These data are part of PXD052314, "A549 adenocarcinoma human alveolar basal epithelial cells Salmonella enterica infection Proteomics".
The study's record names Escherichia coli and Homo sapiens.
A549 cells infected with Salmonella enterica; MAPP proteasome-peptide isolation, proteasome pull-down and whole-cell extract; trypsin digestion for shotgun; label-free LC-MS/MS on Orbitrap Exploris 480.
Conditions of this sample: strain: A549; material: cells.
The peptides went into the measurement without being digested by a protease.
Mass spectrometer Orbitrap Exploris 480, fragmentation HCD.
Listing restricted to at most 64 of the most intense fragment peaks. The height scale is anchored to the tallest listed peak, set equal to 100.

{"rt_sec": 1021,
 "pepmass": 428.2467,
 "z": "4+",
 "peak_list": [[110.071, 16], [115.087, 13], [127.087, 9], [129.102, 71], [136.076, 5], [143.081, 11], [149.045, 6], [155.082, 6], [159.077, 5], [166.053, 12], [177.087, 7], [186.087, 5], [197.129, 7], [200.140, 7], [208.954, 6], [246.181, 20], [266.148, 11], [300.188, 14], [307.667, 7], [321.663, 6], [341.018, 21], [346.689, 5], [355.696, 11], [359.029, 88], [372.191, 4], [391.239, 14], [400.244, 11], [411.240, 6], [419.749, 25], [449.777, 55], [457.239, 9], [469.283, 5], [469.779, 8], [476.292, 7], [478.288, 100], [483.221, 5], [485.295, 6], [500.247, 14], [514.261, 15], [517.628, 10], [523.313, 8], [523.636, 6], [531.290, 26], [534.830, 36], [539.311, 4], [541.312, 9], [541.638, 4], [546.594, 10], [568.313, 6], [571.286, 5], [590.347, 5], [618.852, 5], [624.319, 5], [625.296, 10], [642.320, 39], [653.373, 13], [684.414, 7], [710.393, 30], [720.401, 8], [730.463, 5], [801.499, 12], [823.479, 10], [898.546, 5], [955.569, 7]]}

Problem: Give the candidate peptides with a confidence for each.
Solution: AAKGEGQLGPAERAKKV, 99%

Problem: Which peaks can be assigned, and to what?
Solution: y(2)+ (246.181) | y(6)+ (730.463) | y(7)+ (801.499) | y(8)+ (898.546) | y(8)++ (449.777) | y(8)+++ (300.188) | y(9)+ (955.569) | y(9)++ (478.288) | y(10)++ (534.830) | y(14)++ (720.401) | b(2)+ (143.081) | b(5)+ (457.239) | b(6)+ (514.261) | b(7)+ (642.320) | b(7)++ (321.663) | y(9)-H2O++ (469.283) | y(9)-NH3++ (469.779) | y(11)-NH3++ (590.347) | y(12)-NH3++ (618.852) | b(3)-H2O++ (127.087) | b(7)-NH3+ (625.296) | a(2)+ (115.087) | internal GP (155.082) | internal GQ (186.087) | internal AK (200.140) | internal PAERAK (653.373)

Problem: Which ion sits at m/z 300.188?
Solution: Identity of m/z 300.188: y(8)+++ - the last 8 residues (PAERAKKV), charge 3+.

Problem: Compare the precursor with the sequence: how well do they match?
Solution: Referenced to the computed m/z of 428.2469, the error is -0.4 ppm.

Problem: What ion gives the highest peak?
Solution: mz=478.288; ion=y(9)++; description=the last 9 residues (GPAERAKKV), charge 2+